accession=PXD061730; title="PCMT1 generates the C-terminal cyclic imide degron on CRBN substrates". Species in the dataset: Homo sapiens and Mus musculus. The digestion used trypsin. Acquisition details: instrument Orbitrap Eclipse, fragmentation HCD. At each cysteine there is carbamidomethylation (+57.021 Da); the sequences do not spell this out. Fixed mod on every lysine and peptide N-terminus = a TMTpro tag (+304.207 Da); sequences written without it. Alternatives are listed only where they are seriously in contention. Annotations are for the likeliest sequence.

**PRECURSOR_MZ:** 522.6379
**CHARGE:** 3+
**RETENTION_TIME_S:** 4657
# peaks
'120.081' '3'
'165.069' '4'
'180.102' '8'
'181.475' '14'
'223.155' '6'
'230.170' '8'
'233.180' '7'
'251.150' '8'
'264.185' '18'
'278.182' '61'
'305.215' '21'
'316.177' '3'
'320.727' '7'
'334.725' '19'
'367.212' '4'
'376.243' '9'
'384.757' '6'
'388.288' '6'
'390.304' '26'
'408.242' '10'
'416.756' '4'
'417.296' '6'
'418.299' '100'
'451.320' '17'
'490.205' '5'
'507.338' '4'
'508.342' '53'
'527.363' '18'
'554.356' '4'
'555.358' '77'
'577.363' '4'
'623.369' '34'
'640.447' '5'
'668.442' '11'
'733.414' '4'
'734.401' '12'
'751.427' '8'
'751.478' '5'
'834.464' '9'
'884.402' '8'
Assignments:
| m/z | ion |
|---|---|
| 451.320 | y(1) |
| 508.342 | y(2) |
| 623.369 | y(3) |
| 751.427 | y(4) |
| 418.299 | b(1) |
| 555.358 | b(2) |
| 278.182 | b(2)++ |
| 668.442 | b(3) |
| 334.725 | b(3)++ |
| 408.242 | b(4)++ |
| 733.414 | y(4)-H2O |
| 734.401 | y(4)-NH3 |
| 834.464 | y(5)-CH4SO |
| 751.478 | b(4)-CH4SO |
| 390.304 | a(1) |
| 527.363 | a(2) |
| 640.447 | a(3) |
| 223.155 | int. HL-CO |
| 251.150 | int. HL |
| 305.215 | whole tag |
Peptide call: IHLM[Oxidation]QN[Deamidated]GK
Estimated probability: 99%
Calculated monoisotopic mass: 1564.8892 Da; Precursor error: +1.7 ppm; Explained intensity: 79%; Residues whose order the peaks leave open: none